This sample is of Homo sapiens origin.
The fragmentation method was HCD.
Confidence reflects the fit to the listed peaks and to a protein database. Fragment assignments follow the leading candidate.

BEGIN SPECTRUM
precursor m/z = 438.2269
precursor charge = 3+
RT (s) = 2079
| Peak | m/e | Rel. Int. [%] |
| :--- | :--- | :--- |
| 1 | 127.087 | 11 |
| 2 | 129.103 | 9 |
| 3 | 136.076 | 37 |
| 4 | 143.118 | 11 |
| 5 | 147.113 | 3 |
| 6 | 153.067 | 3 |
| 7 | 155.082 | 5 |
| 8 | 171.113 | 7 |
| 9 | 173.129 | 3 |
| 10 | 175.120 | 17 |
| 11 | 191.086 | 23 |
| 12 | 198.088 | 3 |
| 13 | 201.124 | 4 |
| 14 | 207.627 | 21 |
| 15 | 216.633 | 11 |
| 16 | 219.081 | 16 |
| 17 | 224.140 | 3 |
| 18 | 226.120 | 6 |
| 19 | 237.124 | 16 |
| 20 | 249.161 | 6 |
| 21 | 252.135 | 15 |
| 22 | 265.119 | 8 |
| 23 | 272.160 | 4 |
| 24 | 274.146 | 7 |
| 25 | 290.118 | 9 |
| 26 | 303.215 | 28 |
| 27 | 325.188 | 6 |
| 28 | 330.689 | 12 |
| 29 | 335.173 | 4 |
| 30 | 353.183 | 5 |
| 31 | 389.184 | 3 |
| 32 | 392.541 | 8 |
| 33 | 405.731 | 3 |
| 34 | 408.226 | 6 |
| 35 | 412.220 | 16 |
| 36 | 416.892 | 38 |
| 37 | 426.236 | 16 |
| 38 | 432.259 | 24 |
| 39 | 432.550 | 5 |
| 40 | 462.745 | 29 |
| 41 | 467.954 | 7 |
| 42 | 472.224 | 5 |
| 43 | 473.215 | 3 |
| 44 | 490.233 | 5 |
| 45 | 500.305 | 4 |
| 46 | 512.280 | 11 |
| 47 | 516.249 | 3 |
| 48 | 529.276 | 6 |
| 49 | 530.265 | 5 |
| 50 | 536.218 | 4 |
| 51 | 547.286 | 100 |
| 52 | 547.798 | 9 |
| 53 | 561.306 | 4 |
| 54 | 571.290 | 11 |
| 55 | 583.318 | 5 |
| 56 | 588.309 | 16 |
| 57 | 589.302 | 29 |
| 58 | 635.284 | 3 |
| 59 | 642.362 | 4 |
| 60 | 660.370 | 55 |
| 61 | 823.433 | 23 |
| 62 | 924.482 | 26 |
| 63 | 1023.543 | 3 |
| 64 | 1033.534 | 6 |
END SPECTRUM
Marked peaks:
| m/z | ion |
|---|---|
| 175.120 | y1 |
| 303.215 | y2 |
| 432.259 | y3 |
| 216.633 | y3 2+ |
| 547.286 | y4 |
| 274.146 | y4 2+ |
| 660.370 | y5 |
| 330.689 | y5 2+ |
| 823.433 | y6 |
| 412.220 | y6 2+ |
| 924.482 | y7 |
| 462.745 | y7 2+ |
| 1023.543 | y8 |
| 512.280 | y8 2+ |
| 547.798 | y9 2+ |
| 583.318 | y10 2+ |
| 219.081 | b2 |
| 290.118 | b3 |
| 389.184 | b4 |
| 490.233 | b5 |
| 207.627 | y3-H2O 2+ |
| 529.276 | y4-H2O |
| 642.362 | y5-H2O |
| 155.082 | b2-CH4SO |
| 226.120 | b3-CH4SO |
| 325.188 | b4-CH4SO |
| 426.236 | b5-CH4SO |
| 472.224 | b5-H2O |
| 589.302 | b6-CH4SO |
| 635.284 | b6-H2O |
| 191.086 | a2 |
| 416.892 | prec-CH4SO 3+ |
| 432.550 | prec-NH3 3+ |
| 143.118 | int AV-CO |
| 171.113 | int AV |
| 173.129 | int VT-CO |
| 201.124 | int VT |
| 237.124 | int TY-CO |
| 265.119 | int TY |
| 272.160 | int AVT |
| 136.076 | imm Y |
Interpretation: M(ox)AAVTYIDEKR
How sure: very high, 99%
Formula: C56H93N15O19S; Calculated mass: 1311.6493 Da; Precursor error: +7.3 ppm; Explained intensity: 83%; Source protein: Serine/threonine-protein kinase PLK1 (PLK1, P53350); Protein positions: 547-557; Protein's organism: Homo sapiens; Precursor neutral mass: 1311.659 Da; Order taken from the database: none